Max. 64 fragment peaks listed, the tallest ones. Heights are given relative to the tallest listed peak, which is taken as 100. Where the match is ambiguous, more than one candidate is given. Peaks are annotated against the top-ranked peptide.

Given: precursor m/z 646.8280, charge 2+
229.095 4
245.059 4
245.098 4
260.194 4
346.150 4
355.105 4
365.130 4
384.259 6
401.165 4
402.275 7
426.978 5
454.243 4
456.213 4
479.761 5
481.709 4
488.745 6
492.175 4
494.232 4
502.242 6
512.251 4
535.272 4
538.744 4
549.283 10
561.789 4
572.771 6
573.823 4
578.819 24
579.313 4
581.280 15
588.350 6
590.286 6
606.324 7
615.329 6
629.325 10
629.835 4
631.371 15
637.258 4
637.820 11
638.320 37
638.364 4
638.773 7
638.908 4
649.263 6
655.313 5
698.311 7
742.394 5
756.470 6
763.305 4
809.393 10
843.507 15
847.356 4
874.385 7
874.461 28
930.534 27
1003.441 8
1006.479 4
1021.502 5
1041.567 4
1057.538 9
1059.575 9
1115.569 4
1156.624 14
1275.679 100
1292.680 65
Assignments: y2 +LK (260.194) | y4 +AA (402.275) | y6 +TQ (631.371) | y8 +DQ (874.461) | y9 +M(+15.99) (1021.502) | y11 2+ +GT (590.286) | y4-H2O (384.259) | y9-H2O 2+ (502.242) | y11-CH4SO (1115.569) | y11-H2O 2+ (581.280) | parent-H2O 2+ (637.820) | parent-NH3 2+ (638.320) | int(TM(+15.99)DQ) (492.175)
Likeliest peptide: LGTM(+15.99)DQTQAALK
Confidence: 0.99
Chemical formula: C53H93N15O20S; Theoretical neutral mass: 1291.6442 Da; Bond coverage: 6 of 11; Neutral mass: 1291.641 Da; Residues the ladder does not order: G2-T3, D5-Q6, T7-Q8, L11-K12

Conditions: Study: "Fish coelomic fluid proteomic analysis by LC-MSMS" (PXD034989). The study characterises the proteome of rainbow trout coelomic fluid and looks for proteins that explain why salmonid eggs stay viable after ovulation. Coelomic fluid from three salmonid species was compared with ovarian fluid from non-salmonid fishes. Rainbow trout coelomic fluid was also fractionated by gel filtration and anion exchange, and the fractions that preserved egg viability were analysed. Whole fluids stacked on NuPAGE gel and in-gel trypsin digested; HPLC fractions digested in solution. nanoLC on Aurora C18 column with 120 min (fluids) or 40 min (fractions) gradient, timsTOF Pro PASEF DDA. Digested with trypsin. MS instrument: timsTOF Pro.